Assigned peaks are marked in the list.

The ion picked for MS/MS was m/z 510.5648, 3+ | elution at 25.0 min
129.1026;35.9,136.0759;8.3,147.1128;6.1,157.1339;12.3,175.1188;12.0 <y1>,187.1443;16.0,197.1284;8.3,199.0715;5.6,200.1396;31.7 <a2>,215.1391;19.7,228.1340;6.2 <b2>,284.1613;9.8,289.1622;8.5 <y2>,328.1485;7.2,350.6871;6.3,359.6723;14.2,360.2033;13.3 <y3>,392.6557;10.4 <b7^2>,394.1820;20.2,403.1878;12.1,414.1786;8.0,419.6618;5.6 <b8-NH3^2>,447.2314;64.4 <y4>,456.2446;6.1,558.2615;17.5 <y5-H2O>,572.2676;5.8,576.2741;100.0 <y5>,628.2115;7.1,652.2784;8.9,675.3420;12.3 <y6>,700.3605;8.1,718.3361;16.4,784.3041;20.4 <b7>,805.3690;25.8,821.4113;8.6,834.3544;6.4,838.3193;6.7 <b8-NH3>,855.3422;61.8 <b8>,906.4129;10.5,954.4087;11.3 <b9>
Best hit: NIC[+57.0215]HGSDAVESANR, confident
Precursor mass error: +2.4 ppm; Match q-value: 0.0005; Species: Pristionchus pacificus; Order taken from the database: N1-I2, C3-D7

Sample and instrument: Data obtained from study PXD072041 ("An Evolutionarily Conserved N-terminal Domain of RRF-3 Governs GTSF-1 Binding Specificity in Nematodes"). The study's record names Caenorhabditis briggsae and Pristionchus pacificus. Digestion was done with trypsin. Fragment spectra were generated by HCD and measured on Q Exactive Plus.